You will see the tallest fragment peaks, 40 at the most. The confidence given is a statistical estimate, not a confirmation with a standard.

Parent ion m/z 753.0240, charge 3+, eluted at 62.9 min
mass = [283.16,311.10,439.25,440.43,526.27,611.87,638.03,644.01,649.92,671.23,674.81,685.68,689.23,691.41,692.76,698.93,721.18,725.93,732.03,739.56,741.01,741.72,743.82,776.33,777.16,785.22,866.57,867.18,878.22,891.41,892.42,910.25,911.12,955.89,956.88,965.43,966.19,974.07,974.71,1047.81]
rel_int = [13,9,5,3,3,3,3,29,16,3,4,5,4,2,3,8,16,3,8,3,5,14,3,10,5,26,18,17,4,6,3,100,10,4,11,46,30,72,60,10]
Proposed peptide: YFQSYQAM[Oxidation]DIDKYIEQAK - probable
Precursor error: +4.1 ppm
Intensity explained: 62%
Cleavages seen: 9 of 17
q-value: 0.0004
Measured neutral mass: 2256.050 Da
Order not fixed by the main ion series: D9-E15, Q16-K18
Peak identities: 283.16 = a_2 | 311.10 = b_2 | 439.25 = b_3 | 526.27 = b_4 | 611.87 = y_10^2 | 649.92 = y_16^3 | 671.23 = b_5-H2O | 685.68 = y_11^2 | 689.23 = b_5 | 721.18 = y_12^2 | 776.33 = y_13-NH3^2 or y_13-H2O^2 | 785.22 = y_13^2 | 866.57 = y_14^2 | 910.25 = y_15^2 | 956.88 = b_15^2 | 965.43 = y_16-H2O^2 or y_16-NH3^2 | 974.07 = y_16^2 | 1047.81 = y_17^2

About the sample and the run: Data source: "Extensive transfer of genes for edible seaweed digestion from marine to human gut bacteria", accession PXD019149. Origin (species): Bacteroides thetaiotaomicron. Sample details: strain: 3731. The sample was digested using trypsin. Fragmentation by CID; spectra measured on LTQ Orbitrap Classic. Expect fragment mass errors of up to 0.5 m/z.